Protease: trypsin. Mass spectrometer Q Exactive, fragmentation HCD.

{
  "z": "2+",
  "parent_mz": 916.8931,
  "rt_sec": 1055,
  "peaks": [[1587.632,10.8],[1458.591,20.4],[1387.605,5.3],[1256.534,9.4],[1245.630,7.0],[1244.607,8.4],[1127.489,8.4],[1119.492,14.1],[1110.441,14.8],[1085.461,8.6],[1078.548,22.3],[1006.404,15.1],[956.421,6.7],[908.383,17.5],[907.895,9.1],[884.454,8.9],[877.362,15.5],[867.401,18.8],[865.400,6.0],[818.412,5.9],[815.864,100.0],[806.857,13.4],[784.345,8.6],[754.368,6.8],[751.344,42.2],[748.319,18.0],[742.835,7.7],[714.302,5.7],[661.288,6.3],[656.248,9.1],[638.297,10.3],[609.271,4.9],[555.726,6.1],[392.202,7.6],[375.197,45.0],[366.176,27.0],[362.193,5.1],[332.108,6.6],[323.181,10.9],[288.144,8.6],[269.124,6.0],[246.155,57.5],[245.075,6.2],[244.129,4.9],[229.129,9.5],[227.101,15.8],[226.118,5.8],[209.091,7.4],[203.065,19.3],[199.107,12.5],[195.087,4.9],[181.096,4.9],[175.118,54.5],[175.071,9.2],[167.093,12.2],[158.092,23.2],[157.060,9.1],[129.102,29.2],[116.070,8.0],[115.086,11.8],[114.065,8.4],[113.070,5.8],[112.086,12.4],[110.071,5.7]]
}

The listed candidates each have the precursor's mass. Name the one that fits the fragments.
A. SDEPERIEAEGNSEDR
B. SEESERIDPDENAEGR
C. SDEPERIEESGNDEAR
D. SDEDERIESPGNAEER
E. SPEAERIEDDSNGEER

Chosen: C (SDEPERIEESGNDEAR). b and y ions that find a matching peak: 11 for A, 1 for B, 18 for C, 5 for D and 1 for E.

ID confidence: almost certain, 99%
Annotated peaks: 112.086 = imm. R-NH3, 158.092 = y1-NH3+, 175.071 = a2+, 175.118 = y1+, 199.107 = int. EP-CO, 203.065 = b2+, 209.091 = int. EP-H2O, 227.101 = int. EP, 229.129 = y2-NH3+, 245.075 = int. DE, 246.155 = y2+, 332.108 = b3+, 375.197 = y3+, 638.297 = y11++, 661.288 = y6+, 714.302 = b6+, 742.835 = y13-NH3++, 748.319 = y7+, 751.344 = y13++, 754.368 = int. PERIEE, 806.857 = y14-H2O++, 815.864 = y14++, 877.362 = y8+, 907.895 = p-H2O++, 908.383 = p-NH3++, 956.421 = b8+, 1006.404 = y9+, 1085.461 = b9+, 1119.492 = y10+, 1387.605 = y12-NH3+, 1458.591 = b13+, 1587.632 = b14+